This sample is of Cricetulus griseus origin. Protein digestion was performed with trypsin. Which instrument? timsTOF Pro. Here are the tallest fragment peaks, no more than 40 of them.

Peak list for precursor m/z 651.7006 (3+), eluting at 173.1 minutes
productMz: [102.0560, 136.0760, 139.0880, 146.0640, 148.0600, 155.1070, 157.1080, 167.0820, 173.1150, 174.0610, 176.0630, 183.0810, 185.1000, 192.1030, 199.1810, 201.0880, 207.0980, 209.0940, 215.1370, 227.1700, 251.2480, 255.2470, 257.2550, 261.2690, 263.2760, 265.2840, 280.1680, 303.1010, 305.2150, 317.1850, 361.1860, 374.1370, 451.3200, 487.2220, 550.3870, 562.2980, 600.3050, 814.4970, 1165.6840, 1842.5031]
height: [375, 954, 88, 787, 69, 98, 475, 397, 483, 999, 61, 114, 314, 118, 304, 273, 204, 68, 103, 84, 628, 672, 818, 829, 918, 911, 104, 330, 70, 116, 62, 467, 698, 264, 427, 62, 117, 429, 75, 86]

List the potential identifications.
(ac)-MEALILEPSLYTVK(tmtpro)
Estimated confidence: 99%

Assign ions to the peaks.
* 102.06 = Imm-E
* 136.08 = Imm-Y
* 146.06 = a1
* 174.06 = b1
* 303.10 = b2
* 305.22 = intact tag
* 374.14 = b3
* 451.32 = y1
* 487.22 = b4
* 550.39 = y2
* 600.31 = b5
* 814.50 = y4

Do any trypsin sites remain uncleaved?
It has none.

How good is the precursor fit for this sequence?
Calculated m/z: 651.7028; error: -3.3 ppm.